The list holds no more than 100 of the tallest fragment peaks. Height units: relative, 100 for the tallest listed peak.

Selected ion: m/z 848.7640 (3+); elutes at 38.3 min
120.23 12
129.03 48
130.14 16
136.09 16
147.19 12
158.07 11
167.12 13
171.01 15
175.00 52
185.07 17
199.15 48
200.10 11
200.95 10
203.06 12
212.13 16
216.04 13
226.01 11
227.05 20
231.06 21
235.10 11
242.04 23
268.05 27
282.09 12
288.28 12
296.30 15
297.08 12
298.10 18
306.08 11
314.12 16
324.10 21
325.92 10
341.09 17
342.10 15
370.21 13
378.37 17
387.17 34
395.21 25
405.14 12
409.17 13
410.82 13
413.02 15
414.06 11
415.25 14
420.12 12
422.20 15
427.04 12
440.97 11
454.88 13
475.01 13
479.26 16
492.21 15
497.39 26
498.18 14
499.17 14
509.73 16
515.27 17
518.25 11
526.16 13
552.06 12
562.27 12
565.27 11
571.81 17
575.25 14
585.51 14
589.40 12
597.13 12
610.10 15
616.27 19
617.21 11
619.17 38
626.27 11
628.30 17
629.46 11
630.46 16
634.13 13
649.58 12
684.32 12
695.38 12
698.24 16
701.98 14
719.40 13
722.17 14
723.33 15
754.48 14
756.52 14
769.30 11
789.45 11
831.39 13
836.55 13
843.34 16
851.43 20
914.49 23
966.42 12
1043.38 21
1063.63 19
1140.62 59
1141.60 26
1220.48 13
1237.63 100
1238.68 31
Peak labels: y(1) +R (175.00); y(3) +PD (387.17); y(4) +K (515.27); y(5) +L (628.30); y(6) +Q (756.52); y(8) +AS (914.49); y(10) +PE (1140.62); y(11) +P (1237.63); y(11)^2 (619.17); b(2) +TE (231.06); b(16)^2 (851.43); y(1)-NH3 (158.07); b(5)-H2O (616.27); a(2) (203.06); a(8) (831.39); y(10)+i (1141.60); y(11)+i (1238.68)
Suggested sequence: TEM[Oxidation]KQGAPTSFLPPEASQLKPDR [near certain]
Modifications: oxidation on M3 | Formula: C110H178N30O37S | Precursor mass error: +0.5 ppm | Explained intensity: 29% | Bonds covered: 10 of 22 | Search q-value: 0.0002 | Source protein: Heterogeneous nuclear ribonucleoprotein U-like protein 1 (HNRNPUL1, Q9BUJ2) | Position in protein: 143-165 | Protein's organism: Homo sapiens | Stretches of unproven order: T1-E2, M3-L12, P14-E15, P21-D22

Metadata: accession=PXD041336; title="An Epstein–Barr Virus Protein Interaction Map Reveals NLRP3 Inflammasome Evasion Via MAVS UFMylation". The material is from Homo sapiens. enzyme=trypsin. MS/MS on Orbitrap Fusion Lumos, fragmentation by HCD. Low-resolution MS/MS; allow 0.5 m/z on fragment masses.